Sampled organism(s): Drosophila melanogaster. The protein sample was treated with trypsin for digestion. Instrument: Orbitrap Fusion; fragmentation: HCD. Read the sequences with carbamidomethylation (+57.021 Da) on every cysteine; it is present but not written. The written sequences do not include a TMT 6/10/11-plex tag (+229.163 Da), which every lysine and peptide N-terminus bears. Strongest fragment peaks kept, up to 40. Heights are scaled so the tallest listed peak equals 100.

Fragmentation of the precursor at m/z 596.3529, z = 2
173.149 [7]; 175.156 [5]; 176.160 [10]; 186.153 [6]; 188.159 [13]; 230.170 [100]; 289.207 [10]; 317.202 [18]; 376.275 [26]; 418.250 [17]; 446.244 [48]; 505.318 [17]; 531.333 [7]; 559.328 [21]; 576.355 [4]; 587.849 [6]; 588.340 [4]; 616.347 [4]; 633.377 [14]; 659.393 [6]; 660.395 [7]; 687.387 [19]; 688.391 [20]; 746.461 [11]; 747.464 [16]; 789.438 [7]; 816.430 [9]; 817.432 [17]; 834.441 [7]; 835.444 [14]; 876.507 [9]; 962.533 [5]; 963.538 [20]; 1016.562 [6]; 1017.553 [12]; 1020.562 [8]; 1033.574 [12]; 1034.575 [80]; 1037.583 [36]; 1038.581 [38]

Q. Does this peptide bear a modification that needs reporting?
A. The answer is no.

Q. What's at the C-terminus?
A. K, lysine.

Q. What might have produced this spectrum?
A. SELAADK [high]

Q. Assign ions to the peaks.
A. 376.275 (y1), 633.377 (y4), 746.461 (y5), 317.202 (b1), 446.244 (b2), 559.328 (b3), 816.430 (b6), 616.347 (y4-NH3), 289.207 (a1), 418.250 (a2), 531.333 (a3), 230.170 (tag ion)

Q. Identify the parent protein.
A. Distal membrane arm assembly component 2 (Dmac2, Q9VPC1), residues 46 to 52.

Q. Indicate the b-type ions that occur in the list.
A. b1, b2, b3 and b6.

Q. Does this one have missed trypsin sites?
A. No.